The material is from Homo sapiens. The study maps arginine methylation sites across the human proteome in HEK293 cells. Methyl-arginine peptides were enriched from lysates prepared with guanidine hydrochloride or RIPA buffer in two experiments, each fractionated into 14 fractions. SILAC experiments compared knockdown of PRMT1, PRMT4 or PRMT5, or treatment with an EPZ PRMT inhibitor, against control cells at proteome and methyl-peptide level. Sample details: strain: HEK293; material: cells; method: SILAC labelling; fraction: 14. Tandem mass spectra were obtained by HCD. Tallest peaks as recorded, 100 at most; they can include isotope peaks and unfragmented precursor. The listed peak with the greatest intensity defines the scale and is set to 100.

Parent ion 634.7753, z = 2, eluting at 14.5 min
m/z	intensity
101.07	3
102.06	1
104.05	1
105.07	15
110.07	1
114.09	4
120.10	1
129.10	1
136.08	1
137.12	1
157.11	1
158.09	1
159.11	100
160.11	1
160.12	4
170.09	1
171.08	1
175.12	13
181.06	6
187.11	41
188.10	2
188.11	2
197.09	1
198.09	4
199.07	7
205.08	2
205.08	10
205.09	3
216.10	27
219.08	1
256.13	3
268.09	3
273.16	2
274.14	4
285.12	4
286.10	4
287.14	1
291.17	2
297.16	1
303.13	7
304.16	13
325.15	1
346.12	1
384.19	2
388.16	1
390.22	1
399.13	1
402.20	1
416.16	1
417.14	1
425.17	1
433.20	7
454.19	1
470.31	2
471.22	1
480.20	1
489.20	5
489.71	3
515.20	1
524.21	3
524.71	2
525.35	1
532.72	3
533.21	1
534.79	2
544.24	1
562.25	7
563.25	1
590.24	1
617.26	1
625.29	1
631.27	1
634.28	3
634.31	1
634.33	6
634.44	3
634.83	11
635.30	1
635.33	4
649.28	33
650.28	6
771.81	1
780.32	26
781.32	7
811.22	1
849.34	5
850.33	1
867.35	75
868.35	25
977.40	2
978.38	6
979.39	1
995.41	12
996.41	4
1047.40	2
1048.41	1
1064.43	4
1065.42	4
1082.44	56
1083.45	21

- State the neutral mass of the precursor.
  Result 1267.536 Da; calc: (m/z − 1.00728) × 2.

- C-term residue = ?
  Arginine (R).

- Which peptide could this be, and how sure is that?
  SVSQSMSEEER
ID confidence: 99%

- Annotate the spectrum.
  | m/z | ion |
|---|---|
| 101.07 | immonium Q |
| 102.06 | immonium E |
| 104.05 | immonium M |
| 157.11 | y1-H2O |
| 158.09 | y1-NH3 |
| 159.11 | a2 |
| 160.12 | a2 M+1 |
| 175.12 | y1 |
| 187.11 | b2 |
| 188.10 | internal SQ-CO |
| 188.11 | b2 M+1 |
| 198.09 | internal SQ-H2O |
| 216.10 | internal SQ |
| 219.08 | internal SM |
| 256.13 | b3-H2O |
| 274.14 | b3 |
| 285.12 | internal SQS-H2O |
| 287.14 | y2-NH3 |
| 303.13 | internal SQS |
| 304.16 | y2 |
| 346.12 | internal SEE |
| 384.19 | b4-H2O |
| 402.20 | b4 |
| 425.17 | y7-H2O++ |
| 433.20 | y3 |
| 471.22 | b5-H2O |
| 489.20 | y8-H2O++ |
| 489.71 | y8-H2O++ M+1 |
| 532.72 | y9-H2O++ |
| 533.21 | y9-NH3++ |
| 544.24 | y4-H2O |
| 562.25 | y4 |
| 563.25 | y4 M+1 |
| 631.27 | y5-H2O |
| 649.28 | y5 |
| 650.28 | y5 M+1 |
| 780.32 | y6 |
| 781.32 | y6 M+1 |
| 849.34 | y7-H2O |
| 850.33 | y7-NH3 |
| 867.35 | y7 |
| 868.35 | y7 M+1 |
| 977.40 | y8-H2O |
| 978.38 | y8-NH3 |
| 979.39 | y8-NH3 M+1 |
| 995.41 | y8 |
| 996.41 | y8 M+1 |
| 1064.43 | y9-H2O |
| 1065.42 | y9-NH3 |
| 1082.44 | y9 |
| 1083.45 | y9 M+1 |

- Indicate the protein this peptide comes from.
  Selenide, water dikinase 2 (SEPHS2, Q99611), residues 178 to 188.

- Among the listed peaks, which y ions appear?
  y1, y2, y3, y4, y5, y6, y7, y8 and y9.

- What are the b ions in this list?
  b2, b3 and b4.